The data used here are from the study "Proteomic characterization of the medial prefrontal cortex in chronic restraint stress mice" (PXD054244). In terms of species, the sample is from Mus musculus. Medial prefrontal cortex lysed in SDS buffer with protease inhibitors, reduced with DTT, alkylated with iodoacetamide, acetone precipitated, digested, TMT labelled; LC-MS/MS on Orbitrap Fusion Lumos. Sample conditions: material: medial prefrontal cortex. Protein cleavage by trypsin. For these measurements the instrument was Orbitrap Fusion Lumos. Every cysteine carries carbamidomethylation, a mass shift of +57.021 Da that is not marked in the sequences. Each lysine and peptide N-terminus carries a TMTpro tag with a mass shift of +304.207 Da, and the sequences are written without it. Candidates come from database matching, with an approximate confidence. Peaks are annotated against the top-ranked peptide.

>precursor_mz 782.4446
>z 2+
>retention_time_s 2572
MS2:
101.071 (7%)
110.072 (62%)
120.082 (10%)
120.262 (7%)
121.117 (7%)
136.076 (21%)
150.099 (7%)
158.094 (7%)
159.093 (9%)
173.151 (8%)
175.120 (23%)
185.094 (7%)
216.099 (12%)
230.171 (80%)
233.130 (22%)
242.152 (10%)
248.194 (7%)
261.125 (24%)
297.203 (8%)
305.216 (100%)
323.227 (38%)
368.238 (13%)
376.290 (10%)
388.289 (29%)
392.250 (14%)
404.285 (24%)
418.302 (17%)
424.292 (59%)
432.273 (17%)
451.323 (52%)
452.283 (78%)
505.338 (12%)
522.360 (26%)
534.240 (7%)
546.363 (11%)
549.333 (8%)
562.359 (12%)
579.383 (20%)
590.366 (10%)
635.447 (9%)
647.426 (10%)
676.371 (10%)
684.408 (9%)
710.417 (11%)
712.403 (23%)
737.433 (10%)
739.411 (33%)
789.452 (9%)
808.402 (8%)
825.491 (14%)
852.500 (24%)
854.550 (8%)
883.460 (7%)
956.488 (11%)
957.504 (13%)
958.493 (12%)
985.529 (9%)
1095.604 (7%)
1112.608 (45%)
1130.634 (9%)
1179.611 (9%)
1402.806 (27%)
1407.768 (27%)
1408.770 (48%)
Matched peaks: 451.323 [y1] | 579.383 [y2] | 739.411 [y3] | 852.500 [y4] | 1112.608 [y6] | 452.283 [b1] | 549.333 [b2] | 712.403 [b3] | 825.491 [b4] | 985.529 [b5] | 562.359 [y2-NH3] | 1095.604 [y6-NH3] | 424.292 [a1] | 684.408 [a3] | 534.240 [int(PYLC)] | 101.071 [imm Q] | 120.082 [imm F] | 136.076 [imm Y] | 305.216 [tag ion]
Shortlist:
1. FPYLCQK	high
Modified residues: only the fixed ones
Monoisotopic mass: 1562.8776 Da
Precursor mass error: -1.9 ppm
Intensity explained: 41%
Backbone bonds with an ion: 6 of 6
Observed mass: 1562.875 Da
Stretches of unproven order: none